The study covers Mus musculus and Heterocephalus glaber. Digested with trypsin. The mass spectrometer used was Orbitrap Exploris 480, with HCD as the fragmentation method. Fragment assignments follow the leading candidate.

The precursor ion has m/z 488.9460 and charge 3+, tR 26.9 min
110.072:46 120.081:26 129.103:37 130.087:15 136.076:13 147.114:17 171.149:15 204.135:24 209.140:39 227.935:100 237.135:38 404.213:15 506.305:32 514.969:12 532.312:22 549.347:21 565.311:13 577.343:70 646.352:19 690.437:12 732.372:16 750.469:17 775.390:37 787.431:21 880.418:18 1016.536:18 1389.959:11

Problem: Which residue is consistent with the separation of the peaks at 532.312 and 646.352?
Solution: They sit 114.040 apart, and that matches asparagine (N) (residue mass 114.043).

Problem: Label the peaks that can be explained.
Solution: 147.114: y1+ +K, 204.135: y2+ +G, 404.213: y4+ +AE, 532.312: y5+ +K, 646.352: y6+ +N, 775.390: y7+ +E, 1016.536: y10+ +GAI, 565.311: y11++ +L, 237.135: b2+ +HV, 506.305: b5+ +VLG, 577.343: b6+ +A, 690.437: b7+ +I, 129.103: y1-H2O+, 130.087: y1-NH3+, 209.140: a2+, 549.347: a6+, 110.072: imm(H)

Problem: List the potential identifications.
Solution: HVVLGAIENKAEGK
Conf.: 0.99

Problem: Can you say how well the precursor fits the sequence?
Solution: The theoretical value, m/z 488.9438, yields a relative error of +4.5 ppm.

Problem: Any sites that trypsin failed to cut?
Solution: n = 1; after K10.